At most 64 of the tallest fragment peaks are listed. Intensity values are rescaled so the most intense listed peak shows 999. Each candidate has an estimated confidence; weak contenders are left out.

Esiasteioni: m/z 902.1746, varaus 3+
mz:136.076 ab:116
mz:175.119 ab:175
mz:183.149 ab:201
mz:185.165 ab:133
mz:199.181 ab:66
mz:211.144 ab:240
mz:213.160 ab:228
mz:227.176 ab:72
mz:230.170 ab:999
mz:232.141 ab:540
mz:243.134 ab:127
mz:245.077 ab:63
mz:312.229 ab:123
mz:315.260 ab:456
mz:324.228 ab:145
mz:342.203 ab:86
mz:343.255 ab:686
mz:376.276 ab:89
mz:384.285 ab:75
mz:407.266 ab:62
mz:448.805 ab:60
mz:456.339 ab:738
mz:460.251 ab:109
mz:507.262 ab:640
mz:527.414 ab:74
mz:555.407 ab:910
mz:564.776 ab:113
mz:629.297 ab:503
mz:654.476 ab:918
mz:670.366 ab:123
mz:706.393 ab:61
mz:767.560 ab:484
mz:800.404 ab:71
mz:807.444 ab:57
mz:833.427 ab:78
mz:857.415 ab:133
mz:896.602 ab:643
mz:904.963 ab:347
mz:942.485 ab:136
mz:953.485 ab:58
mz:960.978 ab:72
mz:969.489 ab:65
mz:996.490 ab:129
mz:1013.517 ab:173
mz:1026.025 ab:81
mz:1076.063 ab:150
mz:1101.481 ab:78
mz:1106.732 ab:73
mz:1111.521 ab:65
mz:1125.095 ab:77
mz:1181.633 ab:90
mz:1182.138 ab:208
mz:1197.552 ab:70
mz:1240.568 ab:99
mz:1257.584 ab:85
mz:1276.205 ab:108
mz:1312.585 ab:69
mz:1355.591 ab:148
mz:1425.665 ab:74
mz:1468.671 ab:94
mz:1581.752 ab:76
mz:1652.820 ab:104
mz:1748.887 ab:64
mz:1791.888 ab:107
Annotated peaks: 175.119 [y1 +R]; 232.141 [y2 +G]; 460.251 [y4 +VE]; 1013.517 [y8]; 507.262 [y8(2+)]; 564.776 [y9(2+) +D]; 1257.584 [y10 +E]; 629.297 [y10(2+)]; 904.963 [y15(2+)]; 969.489 [y16(2+) +E]; 1026.025 [y17(2+) +I]; 1125.095 [y19(2+) +VV]; 1181.633 [y20(2+) +L]; 343.255 [b1 +(+229.16)-I]; 456.339 [b2 +L]; 555.407 [b3 +V]; 654.476 [b4 +V]; 767.560 [b5 +I]; 896.602 [b6 +E]; 1106.732 [b8 +PL]; 670.366 [y6-NH3]; 833.427 [y7-NH3]; 996.490 [y8-NH3]; 1111.521 [y9-NH3]; 1240.568 [y10-NH3]; 1355.591 [y11-NH3]; 1468.671 [y12-NH3]; 1581.752 [y13-NH3]; 1791.888 [y15-NH3]; 960.978 [y16-NH3(2+)]; 315.260 [a1]; 527.414 [a3]; 183.149 [PL-CO internal]; 185.165 [LV-CO internal]; 199.181 [LL-CO internal]; 211.144 [PL internal]; 213.160 [LV internal]; 227.176 [LL internal]; 243.134 [IE internal]; 245.077 [DE internal]; 312.229 [LVV internal]; 324.228 [PLL internal]; 342.203 [VIE internal]; 136.076 [Y immonium]; 230.170 [intact tag]; 1182.138 [y20(2+)+i]
Top candidate: (+229.16)-ILVVIEPLLIDEDYYARVEGR
Probability: 99%
PTMs: a TMT 6/10/11-plex tag on the N-terminus
Calculated monoisotopic mass: 2703.5050 Da
Precursor error: -1.1 ppm
Cleavages seen: 13 of 20
Taxon: Homo sapiens
Measured neutral mass: 2703.502 Da

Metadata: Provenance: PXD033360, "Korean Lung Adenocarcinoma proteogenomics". The material is from Homo sapiens. Sample details: material: lung tissue; clinical group: never-smoker lung adenocarcinoma without EGFR or ALK alteration; extract: tryptic peptides, high-pH reversed-phase fraction, global proteome; fraction: 13. Protease: trypsin. Mass spectrometer: Q Exactive. Fragmentation method: HCD.